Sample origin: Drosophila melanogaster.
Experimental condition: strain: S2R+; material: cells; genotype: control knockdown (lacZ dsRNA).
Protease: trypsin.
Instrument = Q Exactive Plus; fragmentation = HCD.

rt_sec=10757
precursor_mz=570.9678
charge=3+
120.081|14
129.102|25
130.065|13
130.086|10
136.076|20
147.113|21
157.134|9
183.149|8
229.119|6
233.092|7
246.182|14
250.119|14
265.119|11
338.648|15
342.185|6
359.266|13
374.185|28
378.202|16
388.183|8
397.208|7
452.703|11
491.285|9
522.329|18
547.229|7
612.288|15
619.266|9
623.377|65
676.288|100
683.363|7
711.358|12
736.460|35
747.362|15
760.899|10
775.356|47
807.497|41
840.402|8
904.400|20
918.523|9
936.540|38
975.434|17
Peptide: M[Oxidation]REWGVEAITYLVK, probability 0.99
PTMs: oxidation on M1
Molecular formula: C78H123N19O22S
Calculated monoisotopic mass: 1709.8811 Da
Precursor error: +0.3 ppm
Intensity explained: 83%
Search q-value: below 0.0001
From protein: Protein MON2 homolog (mon2, Q9VLT1)
Residues: 809-822
Organism: Drosophila melanogaster
Residues whose order the peaks leave open: M1-W4
Fragment matches: y(1)-H2O at 129.102, y(1)-NH3 at 130.086, immonium Y at 136.076, y(1) at 147.113, internal-VE at 229.119, y(2) at 246.182, internal-TY at 265.119, b(5)++ at 338.648, y(3) at 359.266, internal-ITY at 378.202, b(6)++ at 388.183, b(7)++ at 452.703, internal-ITYL at 491.285, y(4) at 522.329, b(5)-CH4SO at 612.288, b(4) at 619.266, y(5) at 623.377, b(5) at 676.288, b(6)-CH4SO at 711.358, y(6) at 736.460, a(6) at 747.362, b(6) at 775.356, y(7) at 807.497, b(7)-CH4SO at 840.402, b(7) at 904.400, y(8)-H2O at 918.523, y(8) at 936.540, b(8) at 975.434